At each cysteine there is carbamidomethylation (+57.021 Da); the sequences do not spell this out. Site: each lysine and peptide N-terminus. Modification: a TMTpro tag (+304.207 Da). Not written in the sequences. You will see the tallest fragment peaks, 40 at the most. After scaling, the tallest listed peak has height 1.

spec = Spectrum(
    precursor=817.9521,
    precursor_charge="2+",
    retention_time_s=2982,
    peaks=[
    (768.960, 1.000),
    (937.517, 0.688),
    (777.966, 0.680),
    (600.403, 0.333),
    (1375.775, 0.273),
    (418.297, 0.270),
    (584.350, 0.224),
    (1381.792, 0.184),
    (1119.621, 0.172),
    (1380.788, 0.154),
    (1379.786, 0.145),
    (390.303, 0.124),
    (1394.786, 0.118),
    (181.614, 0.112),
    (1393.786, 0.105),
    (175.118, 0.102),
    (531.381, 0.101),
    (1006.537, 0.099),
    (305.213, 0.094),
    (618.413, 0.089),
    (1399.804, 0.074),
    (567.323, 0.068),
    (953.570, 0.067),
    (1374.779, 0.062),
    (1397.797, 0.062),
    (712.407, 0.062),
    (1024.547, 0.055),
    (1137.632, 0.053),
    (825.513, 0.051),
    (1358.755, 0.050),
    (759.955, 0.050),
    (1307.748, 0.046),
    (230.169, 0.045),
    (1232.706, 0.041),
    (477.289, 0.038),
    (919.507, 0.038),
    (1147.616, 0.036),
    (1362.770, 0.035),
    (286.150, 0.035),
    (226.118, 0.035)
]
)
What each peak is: 175.118 y1 | 584.350 y5 | 712.407 y6 | 937.517 y8 | 418.297 b1 | 531.381 b2 | 286.150 y2-NH3 | 567.323 y5-NH3 | 1006.537 y9-H3PO4 | 1119.621 y10-H3PO4 | 600.403 b3-H3PO4 | 825.513 b5-H3PO4 | 953.570 b6-H3PO4 | 390.303 a1 | 768.960 precursor-H3PO4 2+ | 226.118 internal PQ | 305.213 intact tag
Possible identities: {"LLS(ph)PQQPALQR": 0.99}
Modified residues: phosphorylation on S3
Matched intensity: 58%
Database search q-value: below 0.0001
Species: Homo sapiens

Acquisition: This sample is of Homo sapiens origin. Experimental condition: strain: RPE1; material: cells; tmt mix: wild type and Cdh1 mutant, barasertib and untreated. Protein digestion was performed with trypsin. Acquired on Orbitrap Eclipse with HCD.